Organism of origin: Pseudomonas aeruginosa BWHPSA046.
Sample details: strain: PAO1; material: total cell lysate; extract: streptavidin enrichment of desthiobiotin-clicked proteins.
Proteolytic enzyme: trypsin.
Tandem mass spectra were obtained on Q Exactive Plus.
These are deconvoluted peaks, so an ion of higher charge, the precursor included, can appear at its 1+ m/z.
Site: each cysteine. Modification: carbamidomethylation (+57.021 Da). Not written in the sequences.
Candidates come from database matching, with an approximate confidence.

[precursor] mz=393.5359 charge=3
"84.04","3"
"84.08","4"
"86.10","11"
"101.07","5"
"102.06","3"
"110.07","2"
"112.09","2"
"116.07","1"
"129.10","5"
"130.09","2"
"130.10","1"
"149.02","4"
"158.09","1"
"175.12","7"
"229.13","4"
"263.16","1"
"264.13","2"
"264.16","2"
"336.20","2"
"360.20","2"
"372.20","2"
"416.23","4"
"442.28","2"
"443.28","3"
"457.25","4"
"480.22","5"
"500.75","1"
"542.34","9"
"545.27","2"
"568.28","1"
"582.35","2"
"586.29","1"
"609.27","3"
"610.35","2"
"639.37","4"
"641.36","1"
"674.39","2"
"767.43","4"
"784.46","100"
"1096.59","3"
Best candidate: RKGDLESM[Oxidation]AR - probable
PTMs: oxidation on M8
Monoisotopic mass: 1177.5874 Da
Mass error: -1.3 ppm
Share of listed intensity explained: 25%
Cleavages seen: 4 of 9
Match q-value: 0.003
From protein: Chaperone protein ClpB (clpB, Q9HVN5)
Position in protein: 491-500
Taxon: Pseudomonas aeruginosa
Measured neutral mass: 1177.586 Da
Residues the ladder does not order: R1-D4, S7-A9
Identified fragments: 175.12 y(1)+ +R, 480.22 y(4)+ +SM[Oxidation]A, 609.27 y(5)+ +E, 457.25 b(4)+, 229.13 b(4)++, 158.09 y(1)-NH3+, 416.23 y(4)-CH4SO+, 545.27 y(5)-CH4SO+, 372.20 prec-CH4SO+++, 84.04 immonium E-H2O, 84.08 immonium K-NH3, 86.10 immonium L/I, 102.06 immonium E, 112.09 immonium R-NH3